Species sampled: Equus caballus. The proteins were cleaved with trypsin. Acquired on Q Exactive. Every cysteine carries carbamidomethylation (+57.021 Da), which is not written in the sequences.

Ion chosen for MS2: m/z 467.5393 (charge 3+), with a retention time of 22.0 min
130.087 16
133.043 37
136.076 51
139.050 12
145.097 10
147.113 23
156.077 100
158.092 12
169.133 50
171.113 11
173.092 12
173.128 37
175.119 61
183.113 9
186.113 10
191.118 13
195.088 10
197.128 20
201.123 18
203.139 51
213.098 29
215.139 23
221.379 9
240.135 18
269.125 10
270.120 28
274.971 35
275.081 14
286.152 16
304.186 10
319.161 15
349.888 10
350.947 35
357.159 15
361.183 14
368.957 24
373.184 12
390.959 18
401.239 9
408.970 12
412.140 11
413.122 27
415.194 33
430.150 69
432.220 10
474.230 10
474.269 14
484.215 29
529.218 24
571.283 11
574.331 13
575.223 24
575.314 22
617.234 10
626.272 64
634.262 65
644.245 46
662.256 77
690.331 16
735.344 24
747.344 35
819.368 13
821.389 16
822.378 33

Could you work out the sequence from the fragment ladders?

A neutral mass of 1399.596 Da follows from the precursor at m/z 467.5393 with charge 3+.

y series, read from the C-terminus, starting from water plus a proton (19.018):
y1 156.077: +137.059 = H
y2 213.098: +57.021 = G
y3 270.120: +57.022 = G
y4 430.150: +160.030 = C(+57.02)
y5 529.218: +99.068 = V
y6 626.272: +97.054 = P
From the final y ion to the whole peptide (MH+): 774.33 = an unresolved gap

From the N-terminus, the b series, with one proton (1.007) as its origin:
b2 286.152: +285.145 = a gap, perhaps E + R, or V + W
b3 415.194: +129.042 = E
b4 575.223: +160.029 = C(+57.02)
b5 662.256: +87.033 = S

The complement of y 626.272 lies 113.08 from b 662.256: L/I

Combined: [gap 285.145]ECSLPVCGGH. These steps give only the mass of each gap. I and L are not distinguished.

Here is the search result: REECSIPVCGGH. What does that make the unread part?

RE weighs 285.144, for the gap of 285.145.
The whole peptide comes to 1399.597 Da, against 1399.596 measured.

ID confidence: 0.99
Peak assignments: 156.08 [y1]; 662.26 [b5]; 430.15 [y4]; 634.26 [a5]; 626.27 [y6]; 644.25 [b5-H2O]; 133.04 [imm C(cam)]; 415.19 [b3]; 213.10 [y2]; 270.12 [y3]; 529.22 [y5]; 575.22 [b4]; 286.15 [b2]; 357.16 [PVC internal]; 275.08 [CGG internal]; 412.14 [y4-H2O]; 195.09 [y2-H2O]; 269.13 [b2-NH3]